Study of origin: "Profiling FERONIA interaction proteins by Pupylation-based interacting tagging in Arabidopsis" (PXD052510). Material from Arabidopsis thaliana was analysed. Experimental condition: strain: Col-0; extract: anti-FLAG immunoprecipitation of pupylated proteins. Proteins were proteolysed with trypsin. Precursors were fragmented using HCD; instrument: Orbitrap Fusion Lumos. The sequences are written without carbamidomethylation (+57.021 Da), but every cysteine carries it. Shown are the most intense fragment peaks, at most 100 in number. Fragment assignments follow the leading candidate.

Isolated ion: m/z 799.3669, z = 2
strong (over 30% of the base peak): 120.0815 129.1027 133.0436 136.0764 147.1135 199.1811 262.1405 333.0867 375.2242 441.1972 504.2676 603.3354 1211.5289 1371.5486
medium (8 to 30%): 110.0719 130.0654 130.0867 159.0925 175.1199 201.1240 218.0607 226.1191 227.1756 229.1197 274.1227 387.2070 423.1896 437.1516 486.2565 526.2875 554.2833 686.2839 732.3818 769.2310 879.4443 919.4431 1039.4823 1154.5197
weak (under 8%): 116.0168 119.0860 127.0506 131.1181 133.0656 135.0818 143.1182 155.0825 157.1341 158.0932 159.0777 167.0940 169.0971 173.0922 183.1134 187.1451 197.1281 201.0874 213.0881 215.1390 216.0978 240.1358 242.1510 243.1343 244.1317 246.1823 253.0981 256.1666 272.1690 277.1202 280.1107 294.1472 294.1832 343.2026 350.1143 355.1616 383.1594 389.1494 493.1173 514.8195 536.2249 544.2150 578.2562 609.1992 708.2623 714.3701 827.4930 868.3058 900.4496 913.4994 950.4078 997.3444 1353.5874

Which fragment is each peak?
y1: 147.11
y2: 262.14
y3: 375.22
y4: 504.27
y5: 603.34
y6: 732.38
y7: 879.44
y8: 1039.48
y9: 1154.52
y10: 1211.53
y11: 1371.55
y11++: 686.28
b2: 227.18
b3: 387.21
y1-H2O: 129.10
y1-NH3: 130.09
y2-H2O: 244.13
y4-H2O: 486.26
y6-H2O: 714.37
a2: 199.18
int(EV-CO): 201.12
int(EL-CO): 215.14
int(CG): 218.06
int(EV): 229.12
int(EL): 243.13
int(LC): 274.12
int(FE): 277.12
int(CGD): 333.09
int(CFE): 437.15
int(CGDC): 493.12
Imm-F: 120.08
Imm-C(cam): 133.04

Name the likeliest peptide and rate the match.
LLCGDCFEVELDK, probability 99%

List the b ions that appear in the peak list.
b2 and b3.

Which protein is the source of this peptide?
mRNA cap guanine-N(7) methyltransferase 1 (At3g20650, Q9LHQ7), residues 146 to 158.